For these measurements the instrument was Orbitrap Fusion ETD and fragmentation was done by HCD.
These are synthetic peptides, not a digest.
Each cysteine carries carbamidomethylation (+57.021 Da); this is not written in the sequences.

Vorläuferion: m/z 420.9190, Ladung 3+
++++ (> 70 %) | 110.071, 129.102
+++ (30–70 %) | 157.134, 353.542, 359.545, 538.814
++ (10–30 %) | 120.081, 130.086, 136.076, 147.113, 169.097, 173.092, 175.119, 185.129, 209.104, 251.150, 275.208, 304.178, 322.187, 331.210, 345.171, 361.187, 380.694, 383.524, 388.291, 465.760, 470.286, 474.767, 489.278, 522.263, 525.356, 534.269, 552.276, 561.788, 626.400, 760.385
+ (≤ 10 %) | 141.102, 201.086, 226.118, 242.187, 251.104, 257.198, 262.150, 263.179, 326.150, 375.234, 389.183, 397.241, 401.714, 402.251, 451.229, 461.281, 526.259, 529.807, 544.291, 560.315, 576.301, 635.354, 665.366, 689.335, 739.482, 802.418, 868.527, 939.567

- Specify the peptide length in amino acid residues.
  11 residues in total.

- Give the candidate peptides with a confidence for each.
  ALHAELTHLKK (confidence 0.99)

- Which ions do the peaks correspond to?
  110.071 immonium H
129.102 y1-18
130.086 y1-17
147.113 y1
157.134 a2
185.129 b2
257.198 y2-18
263.179 y4^2
275.208 y2
304.178 b3-18
322.187 b3
359.545 y9^3
388.291 y3
397.241 y10^3
451.229 int. LHAE
461.281 y8-18^2
470.286 y8^2
522.263 b5
525.356 y4
529.807 y9-18^2
538.814 y9^2
626.400 y5
635.354 b6
739.482 y6
868.527 y7
939.567 y8